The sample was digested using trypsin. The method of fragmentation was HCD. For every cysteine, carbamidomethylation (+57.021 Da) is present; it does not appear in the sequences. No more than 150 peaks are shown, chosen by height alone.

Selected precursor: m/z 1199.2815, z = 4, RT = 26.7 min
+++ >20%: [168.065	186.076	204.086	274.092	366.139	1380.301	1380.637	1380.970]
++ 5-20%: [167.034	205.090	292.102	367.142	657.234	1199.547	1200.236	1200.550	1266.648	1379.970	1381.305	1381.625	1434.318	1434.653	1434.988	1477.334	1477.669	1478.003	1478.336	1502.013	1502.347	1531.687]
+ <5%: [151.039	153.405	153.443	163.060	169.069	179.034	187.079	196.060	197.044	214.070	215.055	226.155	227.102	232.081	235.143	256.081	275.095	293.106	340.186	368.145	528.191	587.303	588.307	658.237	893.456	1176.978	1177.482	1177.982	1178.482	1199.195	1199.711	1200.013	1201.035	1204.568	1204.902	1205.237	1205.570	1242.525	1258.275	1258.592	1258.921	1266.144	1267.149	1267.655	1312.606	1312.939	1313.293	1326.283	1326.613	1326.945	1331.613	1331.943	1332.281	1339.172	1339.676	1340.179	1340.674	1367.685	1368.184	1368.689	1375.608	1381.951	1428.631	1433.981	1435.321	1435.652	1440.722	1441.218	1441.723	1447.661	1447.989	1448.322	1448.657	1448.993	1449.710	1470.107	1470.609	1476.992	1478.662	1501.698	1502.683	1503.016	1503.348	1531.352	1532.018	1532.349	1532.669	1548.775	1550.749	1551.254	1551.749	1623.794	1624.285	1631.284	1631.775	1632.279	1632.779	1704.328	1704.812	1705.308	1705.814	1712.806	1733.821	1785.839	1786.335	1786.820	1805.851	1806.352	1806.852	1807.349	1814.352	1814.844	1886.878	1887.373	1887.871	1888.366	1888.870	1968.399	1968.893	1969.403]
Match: no confident match
Measured neutral mass: 4793.097 Da